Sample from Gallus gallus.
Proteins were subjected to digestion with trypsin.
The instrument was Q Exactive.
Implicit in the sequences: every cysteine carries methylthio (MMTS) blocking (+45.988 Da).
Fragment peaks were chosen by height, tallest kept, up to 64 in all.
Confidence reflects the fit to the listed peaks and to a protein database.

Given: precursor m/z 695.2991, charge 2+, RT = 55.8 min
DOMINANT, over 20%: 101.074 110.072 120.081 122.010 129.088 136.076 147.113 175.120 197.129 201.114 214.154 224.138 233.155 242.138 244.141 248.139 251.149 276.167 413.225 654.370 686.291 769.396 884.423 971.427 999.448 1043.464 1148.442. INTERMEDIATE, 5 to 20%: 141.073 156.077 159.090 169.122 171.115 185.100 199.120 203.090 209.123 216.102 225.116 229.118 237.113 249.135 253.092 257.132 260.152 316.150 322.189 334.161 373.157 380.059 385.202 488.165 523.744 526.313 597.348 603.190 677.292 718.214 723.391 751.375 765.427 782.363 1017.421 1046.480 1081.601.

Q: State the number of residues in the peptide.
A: Residue count: 12.

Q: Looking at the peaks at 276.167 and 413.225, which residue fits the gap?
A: A gap of 137.058 fits histidine (H), residue mass 137.059.

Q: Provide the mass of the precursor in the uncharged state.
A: Take the m/z, subtract 1.00728, multiply what remains by 2, and you get 1388.584 Da.

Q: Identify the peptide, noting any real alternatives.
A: QLCDDN[+0.9840]GALHTR (0.99)

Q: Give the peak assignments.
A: 110.07 (H immonium); 175.12 (y1); 214.15 (a2); 224.14 (b2-H2O); 251.15 (int LH); 276.17 (y2); 322.19 (int ALH); 380.06 (int CDD); 385.20 (y7 2+); 413.23 (y3); 488.17 (b4-H2O); 526.31 (y4); 597.35 (y5); 603.19 (b5-H2O); 654.37 (y6); 686.29 (precursor-H2O 2+); 718.21 (b6-H2O); 769.40 (y7); 884.42 (y8); 999.45 (y9); 1148.44 (y10)

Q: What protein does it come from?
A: Vitamin D-binding protein (GC, A0A8V0XCT6), residues 364 to 375 (shared; other genes: 1).